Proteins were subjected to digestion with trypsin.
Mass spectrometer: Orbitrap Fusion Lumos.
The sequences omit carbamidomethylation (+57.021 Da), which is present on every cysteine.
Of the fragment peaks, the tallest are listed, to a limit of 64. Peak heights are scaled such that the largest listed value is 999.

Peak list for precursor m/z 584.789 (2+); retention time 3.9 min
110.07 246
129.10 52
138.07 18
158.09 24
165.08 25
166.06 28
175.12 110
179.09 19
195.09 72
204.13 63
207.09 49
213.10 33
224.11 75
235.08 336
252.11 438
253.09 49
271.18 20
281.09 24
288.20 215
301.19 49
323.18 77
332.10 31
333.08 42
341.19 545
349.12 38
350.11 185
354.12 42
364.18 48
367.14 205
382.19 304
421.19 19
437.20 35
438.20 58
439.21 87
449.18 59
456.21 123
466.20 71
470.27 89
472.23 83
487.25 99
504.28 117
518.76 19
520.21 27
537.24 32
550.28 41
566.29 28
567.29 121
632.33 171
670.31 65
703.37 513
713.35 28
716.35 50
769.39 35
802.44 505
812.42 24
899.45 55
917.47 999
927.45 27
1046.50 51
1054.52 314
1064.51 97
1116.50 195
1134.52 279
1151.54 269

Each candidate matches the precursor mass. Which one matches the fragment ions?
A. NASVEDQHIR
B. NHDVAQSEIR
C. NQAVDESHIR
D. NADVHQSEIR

B, sequence NHDVAQSEIR.

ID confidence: 99%
Explained peaks: 175.12 y1+ | 288.20 y2+ | 504.28 y4+ | 632.33 y5+ | 703.37 y6+ | 802.44 y7+ | 917.47 y8+ | 1054.52 y9+ | 252.11 b2+ | 367.14 b3+ | 466.20 b4+ | 537.24 b5+ | 158.09 y1-NH3+ | 271.18 y2-NH3+ | 487.25 y4-NH3+ | 899.45 y8-H2O+ | 518.76 y9-H2O++ | 235.08 b2-NH3+ | 349.12 b3-H2O+ | 350.11 b3-NH3+ | 449.18 b4-NH3+ | 520.21 b5-NH3+ | 224.11 a2+ | 110.07 imm. H